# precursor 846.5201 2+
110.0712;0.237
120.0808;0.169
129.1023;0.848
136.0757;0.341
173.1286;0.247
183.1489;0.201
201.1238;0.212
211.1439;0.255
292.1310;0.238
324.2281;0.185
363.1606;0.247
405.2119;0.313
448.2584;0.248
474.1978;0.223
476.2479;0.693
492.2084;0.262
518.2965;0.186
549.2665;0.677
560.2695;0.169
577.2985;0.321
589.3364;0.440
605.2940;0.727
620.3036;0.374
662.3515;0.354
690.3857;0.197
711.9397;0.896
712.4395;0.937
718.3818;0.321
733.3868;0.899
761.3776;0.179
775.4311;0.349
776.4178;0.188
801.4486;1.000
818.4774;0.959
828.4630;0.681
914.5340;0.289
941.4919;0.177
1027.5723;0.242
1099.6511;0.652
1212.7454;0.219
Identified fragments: 801.45: y7, 914.53: y8 +I, 1099.65: y10 +GK, 1212.75: y11 +L, 711.94: y13++ +PL, 712.44: y13++ isotope
First choice: LGVPLLGKIPLDISTR
Certainty: probable
Molecular formula: C78H138N20O21
Monoisotopic mass: 1691.0345 Da
Explained intensity: 24%
Protein: Iron-sulfur cluster carrier protein (Amuc_2037, B2UP76)
Protein's organism: Akkermansia muciniphila
Measured neutral mass: 1691.026 Da
Order not shown by the fragments: L1-V3, P4-L5, G7-K8, P10-R16

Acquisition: The sample was prepared from Akkermansia muciniphila ATCC BAA-835. Experimental condition: strain: MucT (ATCC BAA-835); material: cells; medium: basal medium; treatment: vehicle control; time: 12 h. Digested with trypsin. The peptide ions were fragmented by HCD; the mass spectrometer was Orbitrap Exploris 480.